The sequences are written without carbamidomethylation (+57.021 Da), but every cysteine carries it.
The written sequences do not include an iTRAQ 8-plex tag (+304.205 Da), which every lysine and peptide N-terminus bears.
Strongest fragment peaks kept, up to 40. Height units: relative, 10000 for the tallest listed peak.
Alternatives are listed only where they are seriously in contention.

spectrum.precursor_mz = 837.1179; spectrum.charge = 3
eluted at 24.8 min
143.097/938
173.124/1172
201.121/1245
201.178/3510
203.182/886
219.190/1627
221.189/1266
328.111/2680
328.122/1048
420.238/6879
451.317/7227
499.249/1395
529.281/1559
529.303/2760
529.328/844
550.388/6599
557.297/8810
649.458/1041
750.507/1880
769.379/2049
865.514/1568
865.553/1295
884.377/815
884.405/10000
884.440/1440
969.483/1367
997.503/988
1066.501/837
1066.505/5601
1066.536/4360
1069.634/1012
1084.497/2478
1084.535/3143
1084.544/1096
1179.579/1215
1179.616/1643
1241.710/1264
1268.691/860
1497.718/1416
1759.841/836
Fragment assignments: 451.317 y1; 550.388 y2; 649.458 y3; 750.507 y4; 865.514 y5; 1069.634 y7; 420.238 b1; 557.297 b2; 769.379 b4; 884.405 b5; 997.503 b6; 499.249 b6^2+; 1084.535 b7; 1497.718 b12; 1759.841 b14; 1066.505 b7-H2O; 1179.579 b8-H2O; 529.303 a2
Proposed peptides:
1. DHPDDISLAGDGFDTVVK (0.99)
Modifications: only the fixed ones
Molecular formula: C96[13C]14H173N27[15N]2O37
Matched intensity: 65%
Backbone bonds with an ion: 13 of 17
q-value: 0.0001
Neutral mass: 2508.332 Da

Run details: The sample is from Arachis hypogaea. Conditions of this sample: run type: fraction series; material: shell; extract: high-pH reversed-phase peptide fraction; itraq channels: mixed treatment conditions. The proteins underwent trypsin digestion. Data acquired on TripleTOF 5600.